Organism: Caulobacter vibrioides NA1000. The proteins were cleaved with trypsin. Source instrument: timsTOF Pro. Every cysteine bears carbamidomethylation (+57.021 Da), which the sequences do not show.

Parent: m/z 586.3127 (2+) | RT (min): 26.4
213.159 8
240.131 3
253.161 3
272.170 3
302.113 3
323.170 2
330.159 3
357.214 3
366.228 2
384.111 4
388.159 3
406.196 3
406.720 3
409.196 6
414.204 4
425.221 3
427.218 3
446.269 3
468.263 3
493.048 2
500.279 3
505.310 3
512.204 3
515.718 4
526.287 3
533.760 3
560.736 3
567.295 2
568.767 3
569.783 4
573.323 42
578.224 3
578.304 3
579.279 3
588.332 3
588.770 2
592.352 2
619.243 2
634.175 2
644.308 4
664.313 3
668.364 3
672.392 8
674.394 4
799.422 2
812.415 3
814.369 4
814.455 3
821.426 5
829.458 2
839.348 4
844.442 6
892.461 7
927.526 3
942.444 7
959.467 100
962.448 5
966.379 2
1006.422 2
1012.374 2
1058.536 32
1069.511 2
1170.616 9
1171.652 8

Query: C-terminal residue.
K (lysine).

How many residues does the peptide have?
11 residues long.

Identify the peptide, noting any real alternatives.
IVN[+0.9840]GDVPESLK
ID confidence: almost certain, 99%

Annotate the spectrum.
573.323 [y5]; 672.392 [y6]; 844.442 [y8]; 959.467 [y9]; 1058.536 [y10]; 213.159 [b2]; 942.444 [y9-17]; 427.218 [int. PESL]

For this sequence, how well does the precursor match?
The deviation from the calculated m/z of 586.3139 is -2.0 ppm.

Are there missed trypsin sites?
Zero.

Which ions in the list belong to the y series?
y5, y6, y8, y9 and y10.